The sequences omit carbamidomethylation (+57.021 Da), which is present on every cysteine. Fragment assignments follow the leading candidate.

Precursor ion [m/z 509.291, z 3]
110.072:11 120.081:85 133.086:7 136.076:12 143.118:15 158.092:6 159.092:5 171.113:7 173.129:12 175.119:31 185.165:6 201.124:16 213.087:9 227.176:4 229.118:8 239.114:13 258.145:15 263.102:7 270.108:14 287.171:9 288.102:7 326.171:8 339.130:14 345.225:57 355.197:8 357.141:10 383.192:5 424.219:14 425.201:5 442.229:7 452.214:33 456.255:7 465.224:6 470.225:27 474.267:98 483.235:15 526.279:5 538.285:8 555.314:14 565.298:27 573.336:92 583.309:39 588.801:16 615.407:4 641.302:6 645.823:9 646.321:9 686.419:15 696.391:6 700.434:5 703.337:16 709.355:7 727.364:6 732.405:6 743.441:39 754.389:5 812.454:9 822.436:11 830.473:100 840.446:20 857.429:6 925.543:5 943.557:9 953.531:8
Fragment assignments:
143.118: internal-GL-28
158.092: y1-17
171.113: internal-GL
173.129: a2
175.119: y1
201.124: b2
213.087: internal-PD
227.176: internal-LI
229.118: internal-DL
258.145: b3
270.108: internal-GPD
287.171: y5^2+
326.171: internal-PDL
345.225: y3
355.197: b4
357.141: internal-SGPD
383.192: internal-GPDL
442.229: a5
452.214: b5-18
456.255: y4-18
470.225: b5
474.267: y4
555.314: a6
565.298: b6-18
573.336: y5
583.309: b6
686.419: y6
696.391: b7
743.441: y7
812.454: a9
822.436: b9-18
830.473: y8
840.446: b9
925.543: y9-18
943.557: y9
953.531: b10
Candidates:
#1 LSGPDLISGLVEGLR 99%
Chemical formula: C67H116N18O22
Explained intensity: 72%
Taxon: Cupriavidus necator
Observed mass: 1524.851 Da

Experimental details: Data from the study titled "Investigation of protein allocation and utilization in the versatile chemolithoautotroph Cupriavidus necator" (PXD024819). The sample was sourced from Cupriavidus necator H16. Experimental condition: strain: H16 (DSM 428); genome: GCA_000009285.2; material: whole cells; setting: chemostat steady state; medium: minimal medium, ammonium limitation (fructose carbon source); dilution rate: 0.25 per hour. Proteins were cut into peptides with trypsin. The fragmentation method was HCD, and the measurements were made on Q Exactive HF.